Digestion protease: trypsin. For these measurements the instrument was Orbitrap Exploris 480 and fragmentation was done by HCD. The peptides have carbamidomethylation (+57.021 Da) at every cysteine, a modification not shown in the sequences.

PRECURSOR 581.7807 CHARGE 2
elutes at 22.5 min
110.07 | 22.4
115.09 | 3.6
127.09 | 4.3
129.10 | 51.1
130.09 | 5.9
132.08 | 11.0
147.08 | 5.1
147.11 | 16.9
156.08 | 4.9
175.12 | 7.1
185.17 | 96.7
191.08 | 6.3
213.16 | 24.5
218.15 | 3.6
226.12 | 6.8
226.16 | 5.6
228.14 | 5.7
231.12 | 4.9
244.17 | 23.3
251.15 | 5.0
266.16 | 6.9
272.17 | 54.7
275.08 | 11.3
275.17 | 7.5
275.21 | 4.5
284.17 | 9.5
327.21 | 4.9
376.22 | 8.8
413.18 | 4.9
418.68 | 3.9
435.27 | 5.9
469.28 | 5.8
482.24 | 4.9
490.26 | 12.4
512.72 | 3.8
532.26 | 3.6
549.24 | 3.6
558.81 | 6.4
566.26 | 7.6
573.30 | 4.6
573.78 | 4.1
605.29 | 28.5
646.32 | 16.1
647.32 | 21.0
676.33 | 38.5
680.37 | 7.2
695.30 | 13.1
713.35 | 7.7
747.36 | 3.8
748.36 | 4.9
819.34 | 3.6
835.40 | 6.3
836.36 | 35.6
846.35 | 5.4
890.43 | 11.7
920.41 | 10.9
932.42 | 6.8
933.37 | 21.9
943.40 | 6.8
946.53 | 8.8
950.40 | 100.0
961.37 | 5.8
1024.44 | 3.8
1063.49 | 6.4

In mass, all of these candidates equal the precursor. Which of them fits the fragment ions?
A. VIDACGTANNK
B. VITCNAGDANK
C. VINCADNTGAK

Candidate C. The b and y ion matches total 4 for A, 4 for B and 13 for C.

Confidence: 99%
Ion assignments: 129.10 y1-18, 130.09 y1-17, 147.11 y1, 185.17 a2, 213.16 b2, 218.15 y2, 228.14 internal IN, 275.08 internal NC, 275.17 y3, 327.21 b3, 376.22 y4, 418.68 y8^2, 490.26 y5, 605.29 y6, 676.33 y7, 819.34 y8-17, 836.36 y8, 933.37 y9-17, 950.40 y9, 1063.49 y10